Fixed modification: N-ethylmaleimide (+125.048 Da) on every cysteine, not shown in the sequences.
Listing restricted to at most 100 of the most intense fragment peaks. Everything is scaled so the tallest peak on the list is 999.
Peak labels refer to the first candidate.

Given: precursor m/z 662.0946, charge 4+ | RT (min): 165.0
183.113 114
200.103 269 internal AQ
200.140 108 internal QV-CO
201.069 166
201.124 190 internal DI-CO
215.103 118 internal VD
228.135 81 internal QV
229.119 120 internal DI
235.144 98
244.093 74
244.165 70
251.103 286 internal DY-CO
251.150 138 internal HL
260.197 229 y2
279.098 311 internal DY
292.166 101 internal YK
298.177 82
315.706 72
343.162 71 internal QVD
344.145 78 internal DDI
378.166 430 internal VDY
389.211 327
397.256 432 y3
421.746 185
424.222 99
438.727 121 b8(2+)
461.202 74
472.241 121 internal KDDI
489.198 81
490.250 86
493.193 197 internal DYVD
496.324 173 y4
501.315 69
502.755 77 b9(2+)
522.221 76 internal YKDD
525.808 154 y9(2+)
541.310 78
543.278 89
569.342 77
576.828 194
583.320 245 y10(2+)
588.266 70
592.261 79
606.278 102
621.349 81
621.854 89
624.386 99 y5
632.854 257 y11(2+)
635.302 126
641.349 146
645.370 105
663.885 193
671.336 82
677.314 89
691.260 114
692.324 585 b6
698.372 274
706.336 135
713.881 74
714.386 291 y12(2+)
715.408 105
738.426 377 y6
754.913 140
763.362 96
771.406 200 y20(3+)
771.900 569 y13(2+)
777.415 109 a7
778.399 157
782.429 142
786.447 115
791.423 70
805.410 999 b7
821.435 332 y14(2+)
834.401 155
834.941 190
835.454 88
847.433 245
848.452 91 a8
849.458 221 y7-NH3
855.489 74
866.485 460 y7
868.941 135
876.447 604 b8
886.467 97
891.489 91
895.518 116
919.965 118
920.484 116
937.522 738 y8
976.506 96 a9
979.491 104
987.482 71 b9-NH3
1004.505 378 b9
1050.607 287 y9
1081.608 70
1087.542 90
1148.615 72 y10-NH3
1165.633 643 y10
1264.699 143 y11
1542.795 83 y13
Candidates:
* GLYKDDIAQVDYVDLAQNQVHLK: 0.99
Molecular formula: C118H185N31O38
Theoretical neutral mass: 2644.3497 Da
Bonds covered: 17 of 22
Order not fixed by the main ion series: G1-Y3, K4-D6, L22-K23

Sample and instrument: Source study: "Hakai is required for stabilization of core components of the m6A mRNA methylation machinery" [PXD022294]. organism=Drosophila melanogaster. Cleaved with trypsin. The mass spectrometer used was Q Exactive Plus, with HCD as the fragmentation method.